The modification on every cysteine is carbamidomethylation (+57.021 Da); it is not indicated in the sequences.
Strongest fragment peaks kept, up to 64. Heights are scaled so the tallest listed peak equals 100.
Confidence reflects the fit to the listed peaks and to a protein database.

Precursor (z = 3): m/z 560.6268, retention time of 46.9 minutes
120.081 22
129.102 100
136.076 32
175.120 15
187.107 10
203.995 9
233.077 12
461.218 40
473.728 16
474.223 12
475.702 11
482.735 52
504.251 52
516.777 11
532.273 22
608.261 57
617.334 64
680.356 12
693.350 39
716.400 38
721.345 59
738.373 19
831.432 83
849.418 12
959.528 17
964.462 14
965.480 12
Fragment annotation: 136.076 (imm Y), 175.120 (y(1)), 473.728 (b(7)-H2O++), 474.223 (b(7)-NH3++), 482.735 (b(7)++), 504.251 (y(4)), 532.273 (b(8)++), 608.261 (b(4)), 617.334 (y(5)), 693.350 (a(5)), 716.400 (y(6)), 721.345 (b(5)), 831.432 (y(7)), 959.528 (y(8)), 964.462 (b(7))
Peptide: CRYQIKDVINQSR (0.99)
Modifications: only the fixed ones | Elemental formula: C70H118N24O22S | Calculated monoisotopic mass: 1678.8573 Da | Precursor error: +0.7 ppm | Intensity explained: 68% | Protein: NAD-disulfide oxidoreductase (BATR1942_13880, A0ABM5M0M1) | Protein positions: 63-75

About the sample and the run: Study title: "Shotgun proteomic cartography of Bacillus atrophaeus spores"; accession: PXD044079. Sample species: Bacillus atrophaeus ATCC 9372. Experimental condition: strain: ATCC 9372; material: spores; extract: SDS-PAGE single band, trypsin digest. Enzyme used for proteolysis: trypsin. MS used: Q Exactive HF.